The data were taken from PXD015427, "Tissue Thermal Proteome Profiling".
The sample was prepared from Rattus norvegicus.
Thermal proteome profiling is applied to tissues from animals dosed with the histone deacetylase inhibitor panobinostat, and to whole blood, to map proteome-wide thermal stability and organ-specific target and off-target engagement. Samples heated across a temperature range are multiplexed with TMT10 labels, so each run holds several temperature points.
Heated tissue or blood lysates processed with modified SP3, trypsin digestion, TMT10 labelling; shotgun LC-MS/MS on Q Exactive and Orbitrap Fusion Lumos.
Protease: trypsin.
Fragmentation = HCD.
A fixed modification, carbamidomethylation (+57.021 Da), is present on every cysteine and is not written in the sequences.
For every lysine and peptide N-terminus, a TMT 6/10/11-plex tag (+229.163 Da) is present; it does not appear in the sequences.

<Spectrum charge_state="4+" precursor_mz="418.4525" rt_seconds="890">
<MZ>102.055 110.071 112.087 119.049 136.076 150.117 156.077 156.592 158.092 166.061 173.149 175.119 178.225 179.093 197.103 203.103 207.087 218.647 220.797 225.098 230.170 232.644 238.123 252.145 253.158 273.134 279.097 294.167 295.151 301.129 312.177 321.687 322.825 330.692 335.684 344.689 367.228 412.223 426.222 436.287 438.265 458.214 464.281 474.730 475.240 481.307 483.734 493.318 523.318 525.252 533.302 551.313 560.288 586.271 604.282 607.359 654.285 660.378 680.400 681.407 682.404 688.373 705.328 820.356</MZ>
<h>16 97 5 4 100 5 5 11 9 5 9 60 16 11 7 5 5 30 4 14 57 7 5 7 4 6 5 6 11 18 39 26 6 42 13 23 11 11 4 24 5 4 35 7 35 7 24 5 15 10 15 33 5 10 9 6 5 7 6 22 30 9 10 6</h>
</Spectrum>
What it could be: {"PHSHYDTEYHR": 0.99}
PTMs: only the fixed ones | Molecular formula: C71[13C]4H104N21[15N]O22 | Mass error: +0.5 ppm | Matched intensity: 73% | Bond coverage: 9 of 10 | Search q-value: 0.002 | Protein match: Lysophosphatidic acid phosphatase type 6 (Acp6, F6Q1U6) | Location: 90-100 | Organism: Rattus norvegicus
Ions assigned: {"175.119": "y1", "312.177": "y2", "156.592": "y2^2+", "475.240": "y3", "238.123": "y3^2+", "604.282": "y4", "705.328": "y5", "820.356": "y6", "464.281": "b2", "232.644": "b2^2+", "551.313": "b3", "688.373": "b4", "344.689": "b4^2+", "426.222": "b5^2+", "483.734": "b6^2+", "322.825": "b6^3+", "158.092": "y1-17", "294.167": "y2-18", "295.151": "y2-17", "458.214": "y3-17", "586.271": "y4-18", "533.302": "b3-18", "335.684": "b4-18^2+", "474.730": "b6-18^2+", "525.252": "b7-18^2+", "436.287": "a2", "523.318": "a3", "660.378": "a4", "197.103": "internal-HS-28", "207.087": "internal-HS-18", "225.098": "internal-HS", "273.134": "internal-HY-28", "279.097": "internal-YD", "301.129": "internal-HY", "102.055": "Imm-E", "110.071": "Imm-H", "112.087": "Imm-R-17", "136.076": "Imm-Y", "230.170": "tag ion"}